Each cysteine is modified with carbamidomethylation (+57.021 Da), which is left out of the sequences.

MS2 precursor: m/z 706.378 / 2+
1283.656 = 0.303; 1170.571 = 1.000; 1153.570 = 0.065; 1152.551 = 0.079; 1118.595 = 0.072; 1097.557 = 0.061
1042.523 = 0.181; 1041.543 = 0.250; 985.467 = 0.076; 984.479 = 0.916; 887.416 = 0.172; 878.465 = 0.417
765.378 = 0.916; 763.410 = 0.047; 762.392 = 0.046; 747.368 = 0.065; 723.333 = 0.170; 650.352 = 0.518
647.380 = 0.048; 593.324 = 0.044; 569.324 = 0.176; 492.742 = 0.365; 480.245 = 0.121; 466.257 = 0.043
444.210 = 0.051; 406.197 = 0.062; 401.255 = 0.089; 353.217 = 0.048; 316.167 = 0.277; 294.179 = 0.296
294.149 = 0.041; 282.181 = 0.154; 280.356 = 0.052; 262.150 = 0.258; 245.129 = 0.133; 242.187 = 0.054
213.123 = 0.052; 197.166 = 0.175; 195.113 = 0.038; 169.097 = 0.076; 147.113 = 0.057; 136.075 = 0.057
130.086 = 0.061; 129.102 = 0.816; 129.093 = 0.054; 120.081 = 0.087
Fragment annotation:
| m/z | ion |
|---|---|
| 147.113 | y1 |
| 294.179 | y2 |
| 480.245 | y4 |
| 593.324 | y5 |
| 650.352 | y6 |
| 765.378 | y7 |
| 878.465 | y8 |
| 1170.571 | y10 |
| 1283.656 | y11 |
| 242.187 | b2 |
| 647.380 | b5 |
| 129.102 | y1-H2O |
| 130.086 | y1-NH3 |
| 406.197 | y3-NH3 |
| 747.368 | y7-H2O |
| 1152.551 | y10-H2O |
| 353.217 | b3-H2O |
| 120.081 | imm. F |
| 136.075 | imm. Y |
Proposed sequence: KIEYIN(deam)GLGEFK [99%]
PTMs: deamidation on N6 | Theoretical neutral mass: 1410.7395 Da | Cleavages seen: 9 of 11 | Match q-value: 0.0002 | Measured neutral mass: 1410.741 Da | Residues the ladder does not order: E3-Y4, G9-E10

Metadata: The study's record names Spodoptera frugiperda and Trichoplusia ni. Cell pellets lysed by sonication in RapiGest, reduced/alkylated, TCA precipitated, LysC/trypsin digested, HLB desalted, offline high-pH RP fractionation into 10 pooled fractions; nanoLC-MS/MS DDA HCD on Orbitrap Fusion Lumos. Recorded for this sample: strain: High Five; material: cells; extract: tryptic peptides, high pH reversed-phase prefractionated; method: MaxQuant Andromeda peak list, HCD FTMS. The sample was digested using trypsin. Processing: isotope clusters collapsed and converted to charge 1; other peaks left as measured.